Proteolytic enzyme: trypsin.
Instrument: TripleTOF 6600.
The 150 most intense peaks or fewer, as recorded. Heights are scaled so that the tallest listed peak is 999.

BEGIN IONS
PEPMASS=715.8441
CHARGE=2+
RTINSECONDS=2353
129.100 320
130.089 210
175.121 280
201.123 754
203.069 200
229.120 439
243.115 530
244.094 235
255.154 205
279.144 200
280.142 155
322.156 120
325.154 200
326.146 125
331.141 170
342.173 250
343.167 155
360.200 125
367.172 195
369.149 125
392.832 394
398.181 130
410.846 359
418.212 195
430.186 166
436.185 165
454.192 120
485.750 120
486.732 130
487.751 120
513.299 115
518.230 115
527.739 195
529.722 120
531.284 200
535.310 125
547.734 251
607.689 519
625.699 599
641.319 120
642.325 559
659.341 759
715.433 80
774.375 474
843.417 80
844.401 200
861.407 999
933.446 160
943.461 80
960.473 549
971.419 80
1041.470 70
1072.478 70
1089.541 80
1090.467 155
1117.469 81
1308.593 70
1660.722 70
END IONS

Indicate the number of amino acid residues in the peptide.
12 residues long.

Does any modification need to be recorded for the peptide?
Negative.

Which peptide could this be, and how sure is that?
1) DLNQVSDQIQDR (prob. 0.99)

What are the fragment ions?
175.121 -> y1+; 418.212 -> y3+; 531.284 -> y4+; 659.341 -> y5+; 774.375 -> y6+; 861.407 -> y7+; 960.473 -> y8+; 229.120 -> b2+; 343.167 -> b3+; 642.325 -> y5-NH3+; 943.461 -> y8-NH3+; 325.154 -> b3-H2O+; 454.192 -> b4-NH3+; 201.123 -> a2+; 244.094 -> internal-DQ

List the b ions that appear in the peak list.
b2 and b3.